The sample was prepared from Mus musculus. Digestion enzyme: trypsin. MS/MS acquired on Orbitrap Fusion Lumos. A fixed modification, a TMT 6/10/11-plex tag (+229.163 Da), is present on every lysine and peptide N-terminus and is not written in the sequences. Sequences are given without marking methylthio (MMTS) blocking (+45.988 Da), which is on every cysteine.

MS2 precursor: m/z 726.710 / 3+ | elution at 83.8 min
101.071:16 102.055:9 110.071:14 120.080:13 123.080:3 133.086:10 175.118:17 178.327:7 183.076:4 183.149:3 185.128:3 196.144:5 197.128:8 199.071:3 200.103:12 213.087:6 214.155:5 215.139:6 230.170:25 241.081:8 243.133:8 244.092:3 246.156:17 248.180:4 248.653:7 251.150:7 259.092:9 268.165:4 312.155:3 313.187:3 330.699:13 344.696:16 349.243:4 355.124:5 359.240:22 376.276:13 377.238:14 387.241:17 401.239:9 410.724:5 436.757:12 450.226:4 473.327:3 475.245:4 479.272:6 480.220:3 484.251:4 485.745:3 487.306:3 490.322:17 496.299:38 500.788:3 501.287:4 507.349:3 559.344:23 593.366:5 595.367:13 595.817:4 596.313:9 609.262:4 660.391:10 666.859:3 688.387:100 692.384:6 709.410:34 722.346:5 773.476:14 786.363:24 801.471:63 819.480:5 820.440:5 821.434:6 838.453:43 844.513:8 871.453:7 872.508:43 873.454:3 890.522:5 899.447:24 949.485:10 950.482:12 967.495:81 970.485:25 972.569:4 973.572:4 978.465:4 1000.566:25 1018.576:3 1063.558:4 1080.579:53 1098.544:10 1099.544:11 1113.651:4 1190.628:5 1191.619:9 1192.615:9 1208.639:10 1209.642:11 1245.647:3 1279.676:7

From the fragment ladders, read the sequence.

The precursor has m/z 726.710 and charge 3+, which gives a neutral mass of 2177.108 Da.

y ladder as read from the C-terminus, with water plus a proton (19.018) as the base:
y1 175.118: +156.100 = R
y2 246.156: +71.038 = A
y3 359.240: +113.084 = L/I
y4 496.299: +137.059 = H
y5 595.367: +99.068 = V
y6 709.410: +114.043 = N
y7 838.453: +129.043 = E
y8 967.495: +129.042 = E
y9 1080.579: +113.084 = L/I
y10 1208.639: +128.060 = Q
y11 1279.676: +71.037 = A
Whole peptide (MH+) minus the last y ion: 898.44 = an open gap

b ions read from the N-terminal end; the starting point is a proton (1.007):
b1 377.238: +376.231 = F with the terminal +229.16
b2 490.322: +113.084 = L/I
b4 786.363: +296.041 = a gap consistent with C(+45.99) + M(+15.99)
b5 899.447: +113.084 = L/I
b6 970.485: +71.038 = A
b7 1098.544: +128.059 = Q

These singly charged ions give only part of the sequence: FL[296.041 Da]LAQLEENVHLAR. Leu and Ile weigh the same, so both are written L.

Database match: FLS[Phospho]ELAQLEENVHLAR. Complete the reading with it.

The gap of 296.041 is S[Phospho]E, calculated 296.041.
Calculated mass 2177.108 Da; observed 2177.108 Da.

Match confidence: 99%
Fragment annotation: {"Q immonium": 101.07, "E immonium": 102.06, "H immonium": 110.07, "F immonium": 120.08, "y1": 175.12, "int. LA": 185.13, "int. AQ": 200.10, "int. EL-CO": 215.14, "intact tag": 230.17, "int. EE-H2O": 241.08, "int. EL": 243.13, "int. EN": 244.09, "y2": 246.16, "y4++": 248.65, "int. HL": 251.15, "int. EE": 259.09, "int. LAQ": 313.19, "a1": 349.24, "y3": 359.24, "b1": 377.24, "y7-H2O++": 410.72, "y8-H2O++": 475.25, "y4-NH3": 479.27, "int. ENVH": 480.22, "y8++": 484.25, "b2": 490.32, "y4": 496.30, "b3-H3PO4": 559.34, "y5": 595.37, "y10-H2O++": 595.82, "y10-NH3++": 596.31, "b4-H3PO4": 688.39, "y6-NH3": 692.38, "y6": 709.41, "b4": 786.36, "b5-H3PO4": 801.47, "y7-H2O": 820.44, "y7-NH3": 821.43, "y7": 838.45, "a5": 871.45, "b6-H3PO4": 872.51, "b5": 899.45, "y8-H2O": 949.49, "y8-H2O iso1": 950.48, "y8": 967.50, "b6": 970.49, "b7-H3PO4": 1000.57, "y9-NH3": 1063.56, "y9": 1080.58, "b7": 1098.54, "b7 iso1": 1099.54, "b8-H3PO4": 1113.65, "y10-H2O": 1190.63, "y10-NH3": 1191.62, "y10-NH3 iso1": 1192.62, "y10": 1208.64, "y10 iso1": 1209.64, "y11": 1279.68}